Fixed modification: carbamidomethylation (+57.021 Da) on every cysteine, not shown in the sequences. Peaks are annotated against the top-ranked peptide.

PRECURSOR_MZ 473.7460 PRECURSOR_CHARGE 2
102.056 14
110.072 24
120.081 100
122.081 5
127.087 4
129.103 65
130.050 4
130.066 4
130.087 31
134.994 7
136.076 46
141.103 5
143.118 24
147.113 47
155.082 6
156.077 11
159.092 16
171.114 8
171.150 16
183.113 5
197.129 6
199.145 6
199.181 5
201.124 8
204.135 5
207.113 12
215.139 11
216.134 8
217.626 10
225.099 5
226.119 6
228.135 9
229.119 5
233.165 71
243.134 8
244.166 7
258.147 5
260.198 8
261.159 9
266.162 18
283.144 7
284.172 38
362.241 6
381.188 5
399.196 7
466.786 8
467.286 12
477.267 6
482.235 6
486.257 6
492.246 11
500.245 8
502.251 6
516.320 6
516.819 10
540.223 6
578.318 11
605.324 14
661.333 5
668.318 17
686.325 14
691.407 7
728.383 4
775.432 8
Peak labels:
- y1, 147.113
- y2, 284.172
- y3, 399.196
- y4, 500.245
- y5, 686.325
- b2, 261.159
- y1-H2O, 129.103
- y1-NH3, 130.087
- y2-H2O, 266.162
- y3-H2O, 381.188
- y4-H2O, 482.235
- y5-H2O, 668.318
- a2, 233.165
- WTN(+0.98)H internal, 540.223
- imm H, 110.072
- imm F, 120.081
- imm W, 159.092
Best candidate: FIWTN(+0.98)HK - confident, 99%
Formula: C46H63N11O11 | Calculated monoisotopic mass: 945.4709 Da | Error: +7.0 ppm | Intensity explained: 54% | Bond coverage: 5 of 6 | Protein match: NADH dehydrogenase [ubiquinone] 1 alpha subcomplex subunit 12 (NDUFA12, Q9UI09) | Protein positions: 108-114 | Precursor neutral mass: 945.477 Da

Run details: Taxonomy: Homo sapiens. The sample: method: Q Exactive, LC-MS/MS. The protease used was trypsin. Fragmentation method: HCD.